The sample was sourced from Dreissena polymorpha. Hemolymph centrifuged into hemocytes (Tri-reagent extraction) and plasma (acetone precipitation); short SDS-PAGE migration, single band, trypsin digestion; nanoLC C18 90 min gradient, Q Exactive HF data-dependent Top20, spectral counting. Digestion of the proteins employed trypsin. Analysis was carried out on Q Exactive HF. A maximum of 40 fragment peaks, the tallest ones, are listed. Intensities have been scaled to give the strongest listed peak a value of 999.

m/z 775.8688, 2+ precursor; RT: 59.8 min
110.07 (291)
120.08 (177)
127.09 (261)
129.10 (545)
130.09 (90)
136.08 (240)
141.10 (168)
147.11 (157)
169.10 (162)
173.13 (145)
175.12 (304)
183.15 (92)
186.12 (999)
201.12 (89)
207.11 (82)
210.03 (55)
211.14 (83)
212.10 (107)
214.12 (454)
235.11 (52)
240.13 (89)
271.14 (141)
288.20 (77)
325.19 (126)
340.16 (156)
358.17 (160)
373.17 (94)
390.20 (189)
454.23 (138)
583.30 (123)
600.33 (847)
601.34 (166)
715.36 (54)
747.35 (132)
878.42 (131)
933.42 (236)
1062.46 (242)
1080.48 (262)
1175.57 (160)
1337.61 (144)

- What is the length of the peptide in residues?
  Length: 14 residues.

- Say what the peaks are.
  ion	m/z
y1 +K	147.11
y3 +NE	390.20
y5 +PL	600.33
y6 +D	715.36
y7 +Y	878.42
y9 +SD	1080.48
y12 +GSI	1337.61
b2 +NV	214.12
b3 +G	271.14
b4 +S	358.17
y1-H2O	129.10
y1-NH3	130.09
y3-NH3	373.17
y5-NH3	583.30
y9-H2O	1062.46
y10-H2O	1175.57
b4-H2O	340.16
b5-NH3	454.23
a2	186.12
int SI-CO	173.13
int PL-CO	183.15
int SI	201.12
int PL	211.14
int PLN	325.19
imm(Y)	136.08

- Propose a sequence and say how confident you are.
  NVGSISDYDPLNEK
Est. probability: 99%

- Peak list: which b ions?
  b2, b3 and b4.

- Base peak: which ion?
  m/z 186.12, ion a2, the first 2 residues (NV), charge 1+, minus CO.

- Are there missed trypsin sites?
  No missed cleavages.

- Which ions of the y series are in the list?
  y1, y3, y5, y6, y7, y9 and y12.